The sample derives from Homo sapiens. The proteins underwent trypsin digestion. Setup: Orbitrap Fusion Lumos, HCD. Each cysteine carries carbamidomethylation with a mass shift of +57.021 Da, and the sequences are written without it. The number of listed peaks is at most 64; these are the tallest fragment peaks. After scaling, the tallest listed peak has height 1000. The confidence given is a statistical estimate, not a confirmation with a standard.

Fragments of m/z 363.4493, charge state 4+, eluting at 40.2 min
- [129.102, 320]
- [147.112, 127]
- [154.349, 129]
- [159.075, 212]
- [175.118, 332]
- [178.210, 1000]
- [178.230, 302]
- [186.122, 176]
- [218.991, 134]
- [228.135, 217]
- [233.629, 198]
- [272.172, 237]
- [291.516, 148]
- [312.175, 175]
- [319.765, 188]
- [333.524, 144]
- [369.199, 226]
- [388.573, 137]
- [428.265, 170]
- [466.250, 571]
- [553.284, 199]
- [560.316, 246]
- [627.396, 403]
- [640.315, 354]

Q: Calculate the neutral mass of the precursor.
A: 1449.768 Da, i.e. (m/z − 1.00728) × 4.

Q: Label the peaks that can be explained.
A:
466.250,y4
640.315,y6
175.118,y1
369.199,y3
228.135,b2
553.284,y5
233.629,y4^2
312.175,y2

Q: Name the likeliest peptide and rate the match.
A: LNVLEK(gg)SSPGHR, almost certain, 99%

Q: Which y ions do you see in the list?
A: y1, y2, y3, y4, y5 and y6.

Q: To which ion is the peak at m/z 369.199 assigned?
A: The ion y3 accounts for m/z 369.199: the last 3 residues (GHR), charge 1+.

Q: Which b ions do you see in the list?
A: b2.